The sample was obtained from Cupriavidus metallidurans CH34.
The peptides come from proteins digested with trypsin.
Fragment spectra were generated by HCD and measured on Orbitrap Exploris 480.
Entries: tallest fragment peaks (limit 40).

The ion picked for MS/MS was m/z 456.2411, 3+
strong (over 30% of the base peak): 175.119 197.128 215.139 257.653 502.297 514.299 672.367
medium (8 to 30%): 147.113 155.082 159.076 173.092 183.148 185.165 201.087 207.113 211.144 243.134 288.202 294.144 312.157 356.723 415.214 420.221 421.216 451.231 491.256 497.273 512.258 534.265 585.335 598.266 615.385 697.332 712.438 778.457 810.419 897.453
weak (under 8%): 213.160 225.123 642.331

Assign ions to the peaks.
{"175.119": "y1", "512.258": "y4", "697.332": "y6", "810.419": "y7", "897.453": "y8", "243.134": "b2", "225.123": "b2-H2O", "215.139": "a2"}

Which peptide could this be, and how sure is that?
LELNSLGQAHER
Conf.: very high, 99%

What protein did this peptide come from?
Histidine--tRNA ligase (hisS, Q1LLJ2), residues 170 to 181.

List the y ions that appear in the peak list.
y1, y4, y6, y7 and y8.

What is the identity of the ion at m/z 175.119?
m/z 175.119: y1, the last residue (R), charge 1+.

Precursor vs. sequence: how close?
Expected m/z 456.2406; deviation +1.0 ppm.